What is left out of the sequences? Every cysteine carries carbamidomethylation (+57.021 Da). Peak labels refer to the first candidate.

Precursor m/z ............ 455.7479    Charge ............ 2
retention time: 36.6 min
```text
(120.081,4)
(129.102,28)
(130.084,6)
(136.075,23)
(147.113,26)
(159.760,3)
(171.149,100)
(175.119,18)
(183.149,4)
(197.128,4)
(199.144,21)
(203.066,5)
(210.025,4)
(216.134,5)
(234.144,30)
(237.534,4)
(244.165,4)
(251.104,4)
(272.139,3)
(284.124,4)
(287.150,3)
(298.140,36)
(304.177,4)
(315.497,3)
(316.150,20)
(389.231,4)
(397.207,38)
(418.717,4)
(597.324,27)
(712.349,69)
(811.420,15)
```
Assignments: 129.102: y_1-H2O+ | 130.084: y_1-NH3+ | 136.075: imm. Y | 147.113: y_1+ | 171.149: a_2+ | 199.144: b_2+ | 203.066: internal DS | 216.134: y_2-H2O+ | 234.144: y_2+ | 251.104: internal YS | 298.140: internal DSL-H2O | 316.150: internal DSL | 397.207: y_3+ | 597.324: y_5+ | 712.349: y_6+ | 811.420: y_7+
Top candidate: VVDSLYSK
Confidence: 99%
Modifications: none
Chemical formula: C41H67N9O14
Precursor mass error: +0.5 ppm
Share of listed intensity explained: 87%
Protein match: 26S proteasome non-ATPase regulatory subunit 11 (Psmd11, Q8BG32)
Position in protein: 410-417
Species: Mus musculus
Stretches of unproven order: S4-L5

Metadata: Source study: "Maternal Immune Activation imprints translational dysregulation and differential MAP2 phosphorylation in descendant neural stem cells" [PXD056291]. Sample organism: Mus musculus. Protease: trypsin. Which instrument? Q Exactive.